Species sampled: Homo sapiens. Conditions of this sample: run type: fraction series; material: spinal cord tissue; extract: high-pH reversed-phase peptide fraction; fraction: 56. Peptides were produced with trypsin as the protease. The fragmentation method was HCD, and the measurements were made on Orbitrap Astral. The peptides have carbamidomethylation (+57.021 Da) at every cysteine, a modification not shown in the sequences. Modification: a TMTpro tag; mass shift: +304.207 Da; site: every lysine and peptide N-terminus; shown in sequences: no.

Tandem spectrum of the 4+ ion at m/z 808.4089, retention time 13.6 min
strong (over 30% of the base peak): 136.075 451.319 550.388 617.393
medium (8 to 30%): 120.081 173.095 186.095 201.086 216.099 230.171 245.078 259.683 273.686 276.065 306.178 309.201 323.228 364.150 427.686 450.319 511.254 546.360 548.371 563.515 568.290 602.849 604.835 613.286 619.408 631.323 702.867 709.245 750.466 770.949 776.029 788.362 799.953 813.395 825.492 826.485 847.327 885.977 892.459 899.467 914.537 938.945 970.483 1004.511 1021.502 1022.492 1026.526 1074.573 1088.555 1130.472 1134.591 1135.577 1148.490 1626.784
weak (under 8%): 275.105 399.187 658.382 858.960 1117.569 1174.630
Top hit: QIACDELFTNEAEEYSLYEAVK [high]
PTMs: only the fixed ones; Elemental formula: C131[13C]14H222N28[15N]4O48S; Theoretical neutral mass: 3229.5986 Da; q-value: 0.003; Precursor neutral mass: 3229.606 Da; Order taken from the database: Q1-I2, C4-D5, F8-Y18, E19-A20
Peak labels: 451.319 (y1), 617.393 (b3), 550.388 (y2), 136.075 (Imm-Y), 892.459 (b5), 546.360 (b2), 120.081 (Imm-F), 364.150 (internal-YEA), 1134.591 (b7), 750.466 (y4), 1021.502 (b6), 1117.569 (b7-NH3)